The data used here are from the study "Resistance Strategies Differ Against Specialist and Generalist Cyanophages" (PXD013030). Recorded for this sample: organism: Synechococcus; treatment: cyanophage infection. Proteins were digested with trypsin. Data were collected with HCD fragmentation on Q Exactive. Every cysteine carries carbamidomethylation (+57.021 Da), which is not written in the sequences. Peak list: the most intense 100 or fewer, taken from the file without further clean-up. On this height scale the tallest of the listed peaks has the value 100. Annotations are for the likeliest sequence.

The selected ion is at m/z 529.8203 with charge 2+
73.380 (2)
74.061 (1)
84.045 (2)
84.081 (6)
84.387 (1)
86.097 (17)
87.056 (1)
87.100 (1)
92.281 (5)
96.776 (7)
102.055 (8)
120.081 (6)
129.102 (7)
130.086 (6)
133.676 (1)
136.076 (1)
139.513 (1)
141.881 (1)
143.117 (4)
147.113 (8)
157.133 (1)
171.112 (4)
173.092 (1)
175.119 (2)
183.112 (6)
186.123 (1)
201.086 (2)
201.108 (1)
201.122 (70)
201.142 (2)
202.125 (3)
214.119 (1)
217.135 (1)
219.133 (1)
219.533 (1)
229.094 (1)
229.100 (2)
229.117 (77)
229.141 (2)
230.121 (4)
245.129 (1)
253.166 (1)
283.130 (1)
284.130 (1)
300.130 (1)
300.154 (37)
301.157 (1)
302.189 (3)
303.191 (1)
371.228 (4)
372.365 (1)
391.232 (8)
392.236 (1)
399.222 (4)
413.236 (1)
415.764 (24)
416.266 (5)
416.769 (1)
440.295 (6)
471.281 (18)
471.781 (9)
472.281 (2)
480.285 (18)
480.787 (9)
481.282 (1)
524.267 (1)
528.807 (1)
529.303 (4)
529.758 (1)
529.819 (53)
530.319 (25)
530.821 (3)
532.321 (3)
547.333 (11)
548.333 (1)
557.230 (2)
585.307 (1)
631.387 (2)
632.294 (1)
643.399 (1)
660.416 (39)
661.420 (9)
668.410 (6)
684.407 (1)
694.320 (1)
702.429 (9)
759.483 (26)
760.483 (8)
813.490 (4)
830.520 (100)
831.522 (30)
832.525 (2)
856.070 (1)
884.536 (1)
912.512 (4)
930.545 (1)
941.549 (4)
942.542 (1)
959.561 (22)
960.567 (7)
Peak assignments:
ion	m/z
y1 +K	147.113
y3 +PF	391.232
y4 +R	547.333
y6 +IV	759.483
y7 +A	830.520
y7 2+	415.764
y8 +E	959.561
y8 2+	480.285
b2 +VE	229.117
b3 +A	300.154
b4 +I	413.236
b6 +VR	668.410
y1-H2O	129.102
y1-NH3	130.086
y7-NH3	813.490
y8-H2O	941.549
y8-H2O 2+	471.281
a2	201.122
precursor 2+	529.819
int EA-CO	173.092
int EA	201.086
int PF-CO	217.135
int PF	245.129
int AIVR	440.295
imm. E-H2O	84.045
imm. K-NH3	84.081
imm. L/I	86.097
imm. E	102.055
imm. F	120.081
imm. L/I 13C	87.100
a2 13C	202.125
b2 13C	230.121
b3 13C	301.157
y3 13C	392.236
y7 2+ 13C	416.266
y7 2+ 13C2	416.769
y8-H2O 2+ 13C	471.781
y8-H2O 2+ 13C2	472.281
y8 2+ 13C	480.787
precursor 2+ 13C	530.319
precursor 2+ 13C2	530.821
y4 13C	548.333
y6 13C	760.483
y7 13C	831.522
y7 13C2	832.525
y8 13C	960.567
Leading candidate: VEAIVRPFK 0.99
Formula: C50H83N13O12
Theoretical neutral mass: 1057.6284 Da
Mass error: -2.2 ppm
Share of listed intensity explained: 81%
Backbone bonds with an ion: 7 of 8
Order taken from the database: P7-F8